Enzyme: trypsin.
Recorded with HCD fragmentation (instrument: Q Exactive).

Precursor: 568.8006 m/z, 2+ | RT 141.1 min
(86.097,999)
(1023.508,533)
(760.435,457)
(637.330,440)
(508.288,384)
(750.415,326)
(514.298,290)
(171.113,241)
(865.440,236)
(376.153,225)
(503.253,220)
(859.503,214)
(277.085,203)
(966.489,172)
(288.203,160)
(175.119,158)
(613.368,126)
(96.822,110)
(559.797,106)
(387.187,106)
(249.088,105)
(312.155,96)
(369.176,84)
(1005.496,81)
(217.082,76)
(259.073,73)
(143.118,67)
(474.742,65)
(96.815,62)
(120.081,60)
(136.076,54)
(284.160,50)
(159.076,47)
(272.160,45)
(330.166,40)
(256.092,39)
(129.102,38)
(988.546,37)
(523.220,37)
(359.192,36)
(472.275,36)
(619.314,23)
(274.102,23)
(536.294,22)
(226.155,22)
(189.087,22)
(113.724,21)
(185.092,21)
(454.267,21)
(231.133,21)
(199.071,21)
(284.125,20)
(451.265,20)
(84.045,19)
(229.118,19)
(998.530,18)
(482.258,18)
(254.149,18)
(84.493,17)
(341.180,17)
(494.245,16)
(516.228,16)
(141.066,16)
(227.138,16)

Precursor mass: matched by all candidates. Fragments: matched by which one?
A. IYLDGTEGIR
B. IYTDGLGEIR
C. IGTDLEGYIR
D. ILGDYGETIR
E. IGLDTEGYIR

C fits best.

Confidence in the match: high
Peak identities: 84.045 -> imm. E-H2O | 86.097 -> imm. L/I | 136.076 -> imm. Y | 141.066 -> internal GT-H2O | 143.118 -> a(2) | 159.076 -> internal GT | 171.113 -> b(2) | 175.119 -> y(1) | 189.087 -> internal TD-CO | 199.071 -> internal TD-H2O | 217.082 -> internal TD | 229.118 -> internal DL | 254.149 -> b(3)-H2O | 256.092 -> internal GTD-H2O | 272.160 -> b(3) | 274.102 -> internal GTD | 288.203 -> y(2) | 312.155 -> internal TDL-H2O | 330.166 -> internal TDL | 359.192 -> a(4) | 369.176 -> b(4)-H2O | 387.187 -> b(4) | 451.265 -> y(3) | 474.742 -> y(8)-H2O++ | 482.258 -> b(5)-H2O | 503.253 -> y(9)-H2O++ | 508.288 -> y(4) | 559.797 -> prec-H2O++ | 619.314 -> y(5)-H2O | 637.330 -> y(5) | 750.415 -> y(6) | 865.440 -> y(7) | 966.489 -> y(8) | 1005.496 -> y(9)-H2O | 1023.508 -> y(9)
Another precursor seems to contribute: M(+15.99)EVFVPELR (2+, m/z 568.29): 277.085 -> b(2) | 376.153 -> b(3) | 514.298 -> y(4) | 523.220 -> b(4) | 613.368 -> y(5) | 760.435 -> y(6) | 859.503 -> y(7) | 988.546 -> y(8)